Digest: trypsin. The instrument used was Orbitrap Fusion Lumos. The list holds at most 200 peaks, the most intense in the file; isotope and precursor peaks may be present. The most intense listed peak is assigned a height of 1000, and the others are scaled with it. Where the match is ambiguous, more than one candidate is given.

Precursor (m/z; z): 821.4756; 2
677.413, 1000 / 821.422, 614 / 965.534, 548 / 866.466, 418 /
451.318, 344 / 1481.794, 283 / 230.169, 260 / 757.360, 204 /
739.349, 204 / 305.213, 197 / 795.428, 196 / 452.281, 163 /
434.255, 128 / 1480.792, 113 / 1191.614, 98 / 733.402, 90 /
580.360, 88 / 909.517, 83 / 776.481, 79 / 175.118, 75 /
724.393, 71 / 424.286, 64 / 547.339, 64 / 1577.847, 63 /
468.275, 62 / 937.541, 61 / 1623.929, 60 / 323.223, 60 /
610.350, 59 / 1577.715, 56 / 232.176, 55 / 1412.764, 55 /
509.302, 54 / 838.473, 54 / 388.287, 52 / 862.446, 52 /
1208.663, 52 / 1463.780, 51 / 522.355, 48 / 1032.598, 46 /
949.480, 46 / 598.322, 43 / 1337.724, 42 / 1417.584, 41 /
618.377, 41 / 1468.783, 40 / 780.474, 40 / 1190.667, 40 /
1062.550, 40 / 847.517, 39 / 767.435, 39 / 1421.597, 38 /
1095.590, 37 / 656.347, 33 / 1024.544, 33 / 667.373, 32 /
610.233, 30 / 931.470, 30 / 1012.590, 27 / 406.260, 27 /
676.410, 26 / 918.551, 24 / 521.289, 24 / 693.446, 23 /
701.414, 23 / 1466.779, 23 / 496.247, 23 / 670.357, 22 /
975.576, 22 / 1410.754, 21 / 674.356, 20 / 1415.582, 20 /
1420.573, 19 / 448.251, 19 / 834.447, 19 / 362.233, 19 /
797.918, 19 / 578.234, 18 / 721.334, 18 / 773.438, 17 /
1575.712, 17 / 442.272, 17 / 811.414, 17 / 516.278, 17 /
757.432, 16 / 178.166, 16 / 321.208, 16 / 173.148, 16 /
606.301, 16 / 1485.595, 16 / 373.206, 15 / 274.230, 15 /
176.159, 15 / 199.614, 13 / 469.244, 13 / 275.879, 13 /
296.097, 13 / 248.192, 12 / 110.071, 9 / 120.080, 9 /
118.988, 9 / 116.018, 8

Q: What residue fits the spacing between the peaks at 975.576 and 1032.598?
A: Spacing 57.022 -> glycine (G), residue mass 57.021.

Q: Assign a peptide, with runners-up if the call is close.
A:
1) (tmtpro)-FGTGGAAVPEK(tmtpro) | firm

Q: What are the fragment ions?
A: 451.318: y(1), 580.360: y(2), 677.413: y(3), 776.481: y(4), 847.517: y(5), 918.551: y(6), 975.576: y(7), 1032.598: y(8), 1190.667: y(10), 452.281: b(1), 509.302: b(2), 610.350: b(3), 667.373: b(4), 724.393: b(5), 795.428: b(6), 866.466: b(7), 965.534: b(8), 424.286: a(1), 767.435: a(6), 838.473: a(7), 937.541: a(8), 120.080: immonium F, 305.213: intact tag